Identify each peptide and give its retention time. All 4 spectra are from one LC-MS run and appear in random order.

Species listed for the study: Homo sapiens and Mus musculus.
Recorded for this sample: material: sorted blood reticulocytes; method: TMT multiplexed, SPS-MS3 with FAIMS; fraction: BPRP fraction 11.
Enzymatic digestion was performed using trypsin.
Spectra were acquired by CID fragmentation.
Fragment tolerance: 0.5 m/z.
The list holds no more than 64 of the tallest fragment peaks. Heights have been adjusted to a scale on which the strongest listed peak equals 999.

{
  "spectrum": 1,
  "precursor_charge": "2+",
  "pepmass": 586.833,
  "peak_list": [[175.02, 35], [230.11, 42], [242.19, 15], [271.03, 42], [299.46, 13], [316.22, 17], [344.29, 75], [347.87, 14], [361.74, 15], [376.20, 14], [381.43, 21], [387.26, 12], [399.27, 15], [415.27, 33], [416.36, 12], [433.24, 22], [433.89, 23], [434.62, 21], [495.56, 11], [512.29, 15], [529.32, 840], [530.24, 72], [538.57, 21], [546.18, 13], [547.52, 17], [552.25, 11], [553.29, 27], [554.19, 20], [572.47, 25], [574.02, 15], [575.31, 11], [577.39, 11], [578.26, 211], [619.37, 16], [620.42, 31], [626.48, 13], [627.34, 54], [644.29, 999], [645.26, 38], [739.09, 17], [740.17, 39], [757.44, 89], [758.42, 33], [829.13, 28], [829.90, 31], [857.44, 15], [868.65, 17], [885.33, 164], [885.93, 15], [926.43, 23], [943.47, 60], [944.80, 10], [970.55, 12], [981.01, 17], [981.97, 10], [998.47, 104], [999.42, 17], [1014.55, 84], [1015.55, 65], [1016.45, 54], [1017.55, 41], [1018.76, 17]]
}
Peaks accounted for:
ion	m/z
y1+	175.02
b1+	344.29
b2+	415.27
b5+	757.44
b6+	885.33
b7+	998.47
y2-NH3+	271.03
y4+ or b3+	529.32
y5+ or b4+	644.29
b7+ isotope	999.42
Ranked matches:
#1 [+229.1629]-NANDLQLR - 0.99
Recorded at 17.2 min

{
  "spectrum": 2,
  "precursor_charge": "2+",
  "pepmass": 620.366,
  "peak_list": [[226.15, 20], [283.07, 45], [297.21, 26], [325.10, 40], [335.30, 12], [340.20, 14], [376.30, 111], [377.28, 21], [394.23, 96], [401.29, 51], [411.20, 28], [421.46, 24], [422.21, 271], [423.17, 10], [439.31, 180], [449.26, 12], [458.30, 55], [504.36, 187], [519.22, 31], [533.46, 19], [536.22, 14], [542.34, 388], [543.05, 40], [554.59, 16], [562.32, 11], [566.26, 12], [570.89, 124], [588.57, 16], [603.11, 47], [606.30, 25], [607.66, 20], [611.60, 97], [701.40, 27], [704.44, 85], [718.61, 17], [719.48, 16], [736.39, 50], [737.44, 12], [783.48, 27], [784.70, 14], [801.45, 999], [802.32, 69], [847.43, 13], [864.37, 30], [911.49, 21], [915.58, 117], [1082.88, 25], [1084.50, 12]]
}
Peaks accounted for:
ion	m/z
y1+	376.30
y2+	504.36
y4+	704.44
y5+	801.45
y5++	401.29
y6+	915.58
y6++	458.30
y8++	542.34
y9++	570.89
b4+	325.10
b5+	439.31
b8+	736.39
b9+	864.37
y5-H2O+	783.48
b5-NH3+	422.21
b6-NH3+	519.22
b7-NH3+	606.30
a3+	226.15
a4+	297.21
a5+	411.20
prec-H2O++	611.60
y1+ isotope	377.28
b5-NH3+ isotope	423.17
b8+ isotope	737.44
y5+ isotope	802.32
Ranked matches:
#1 VGPANPSLQK[+229.1629] - 0.99
Recorded at 15.9 min

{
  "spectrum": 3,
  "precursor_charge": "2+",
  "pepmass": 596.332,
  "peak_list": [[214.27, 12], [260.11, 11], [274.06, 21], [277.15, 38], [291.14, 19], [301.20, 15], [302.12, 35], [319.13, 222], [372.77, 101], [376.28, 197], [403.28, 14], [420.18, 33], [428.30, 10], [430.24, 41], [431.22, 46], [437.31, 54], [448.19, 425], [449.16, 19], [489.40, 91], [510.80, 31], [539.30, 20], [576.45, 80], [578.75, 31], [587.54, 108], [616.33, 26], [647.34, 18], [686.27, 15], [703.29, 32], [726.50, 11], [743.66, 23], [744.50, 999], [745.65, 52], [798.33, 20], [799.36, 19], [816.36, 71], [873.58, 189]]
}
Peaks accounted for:
ion	m/z
y1+	376.28
y2+	489.40
y3+	576.45
y5+	744.50
y5++	372.77
y6+	873.58
y6++	437.31
y7++	510.80
y8++	539.30
b3+	319.13
b4+	448.19
b6+	616.33
b7+	703.29
b8+	816.36
y5-H2O+	726.50
b3-NH3+	302.12
b4-H2O+	430.24
b4-NH3+	431.22
a3+	291.14
a4+	420.18
prec-H2O++	587.54
b4+ isotope	449.16
y5+ isotope	745.65
Ranked matches:
#1 NGFEPASLK[+229.1629] - 0.99
Recorded at 29.8 min

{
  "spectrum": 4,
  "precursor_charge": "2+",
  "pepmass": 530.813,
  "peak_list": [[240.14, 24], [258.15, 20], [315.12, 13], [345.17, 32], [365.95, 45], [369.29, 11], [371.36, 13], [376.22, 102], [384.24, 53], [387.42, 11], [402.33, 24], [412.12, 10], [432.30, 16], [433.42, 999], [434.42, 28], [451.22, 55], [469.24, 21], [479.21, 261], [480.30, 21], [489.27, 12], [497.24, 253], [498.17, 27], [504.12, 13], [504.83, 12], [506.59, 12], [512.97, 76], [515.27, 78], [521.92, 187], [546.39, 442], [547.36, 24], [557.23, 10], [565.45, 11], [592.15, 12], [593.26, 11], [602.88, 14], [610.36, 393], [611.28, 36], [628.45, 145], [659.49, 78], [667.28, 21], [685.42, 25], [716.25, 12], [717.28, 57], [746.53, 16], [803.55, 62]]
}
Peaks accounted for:
ion	m/z
y1+	376.22
y2+	433.42
y3+	546.39
y4+	659.49
y6+	803.55
b5+	515.27
b6+	628.45
b7+	685.42
b2-H2O+	240.14
b4-H2O+	384.24
b5-H2O+	497.24
b6-H2O+	610.36
b7-H2O+	667.28
prec-H2O++	521.92
y2+ isotope	434.42
y3+ isotope	547.36
Ranked matches:
#1 EQGSLLGK[+229.1629] - 0.99
Recorded at 19.3 min